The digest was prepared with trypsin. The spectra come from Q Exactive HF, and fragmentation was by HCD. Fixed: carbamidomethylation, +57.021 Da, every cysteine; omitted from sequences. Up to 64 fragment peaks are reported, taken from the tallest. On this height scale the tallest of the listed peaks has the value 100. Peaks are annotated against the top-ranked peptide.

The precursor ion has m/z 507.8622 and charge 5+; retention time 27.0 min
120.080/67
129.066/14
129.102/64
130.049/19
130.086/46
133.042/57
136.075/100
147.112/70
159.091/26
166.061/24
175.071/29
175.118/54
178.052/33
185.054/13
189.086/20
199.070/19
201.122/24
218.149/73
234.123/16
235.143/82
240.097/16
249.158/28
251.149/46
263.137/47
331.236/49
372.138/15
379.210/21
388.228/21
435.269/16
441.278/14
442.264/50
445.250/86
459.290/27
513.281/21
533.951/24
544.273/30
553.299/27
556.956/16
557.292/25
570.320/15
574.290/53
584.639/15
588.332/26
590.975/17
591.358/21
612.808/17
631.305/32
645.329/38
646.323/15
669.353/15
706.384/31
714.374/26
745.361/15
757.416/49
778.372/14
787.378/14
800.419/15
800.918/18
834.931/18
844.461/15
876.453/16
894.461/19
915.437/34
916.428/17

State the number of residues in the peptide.
Residues: 21.

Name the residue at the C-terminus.
Lysine, symbol K.

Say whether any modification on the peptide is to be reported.
Nope.

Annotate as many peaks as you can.
imm. F 120.080
y1-H2O 129.102
y1-NH3 130.086
imm. C(cam) 133.042
imm. Y 136.075
y1 147.112
int(ST) 189.086
y2-NH3 201.122
y2 218.149
a2 235.143
int(IH) 251.149
b2 263.137
y3 331.236
b6^2+ 379.210
y4-H2O 441.278
y4-NH3 442.264
y4 459.290
b4 513.281
b13^3+ 533.951
y5-H2O 570.320
y5 588.332
b6 757.416
b13^2+ 800.419
b13^2+ isotope 800.918
b14-H2O^2+ 834.931
b7-H2O 876.453
b7 894.461

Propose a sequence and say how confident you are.
VYIHPFHLVIHNESTCEQLAK (0.99)